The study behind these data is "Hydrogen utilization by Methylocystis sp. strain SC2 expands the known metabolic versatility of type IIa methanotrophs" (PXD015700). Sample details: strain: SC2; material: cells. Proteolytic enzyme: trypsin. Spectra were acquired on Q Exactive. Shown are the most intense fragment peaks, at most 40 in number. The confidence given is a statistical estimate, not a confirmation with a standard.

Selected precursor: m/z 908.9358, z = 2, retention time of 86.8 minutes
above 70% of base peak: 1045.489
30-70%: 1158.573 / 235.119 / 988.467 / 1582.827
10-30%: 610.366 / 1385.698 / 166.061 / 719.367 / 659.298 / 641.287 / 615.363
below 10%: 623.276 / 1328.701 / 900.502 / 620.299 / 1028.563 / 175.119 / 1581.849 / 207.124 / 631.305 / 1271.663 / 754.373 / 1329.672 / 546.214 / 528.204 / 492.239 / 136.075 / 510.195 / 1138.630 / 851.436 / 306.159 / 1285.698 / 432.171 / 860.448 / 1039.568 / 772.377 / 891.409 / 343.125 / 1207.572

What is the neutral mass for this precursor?
By the relation M = (m/z − 1.00728) × 2, M is 1815.857 Da.

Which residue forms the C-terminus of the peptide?
That is arginine (R).

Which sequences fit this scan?
DSTGAGGLIGPGDVQWMR - 0.99

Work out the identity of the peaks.
175.119 = y1, 306.159 = y2, 492.239 = y3, 620.299 = y4, 719.367 = y5, 891.409 = y7, 988.467 = y8, 1045.489 = y9, 1158.573 = y10, 1271.663 = y11, 1385.698 = y13, 432.171 = b5, 546.214 = b7, 659.298 = b8, 772.377 = b9, 343.125 = b4-H2O, 528.204 = b7-H2O, 641.287 = b8-H2O, 754.373 = b9-H2O, 631.305 = a8

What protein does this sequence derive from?
Pirin family protein (F7D13_12970, A0ABX6EJE0, Methylocystis rosea), residues 82 to 99 (other genes whose proteins hold it: 1).

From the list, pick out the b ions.
b5, b7, b8 and b9.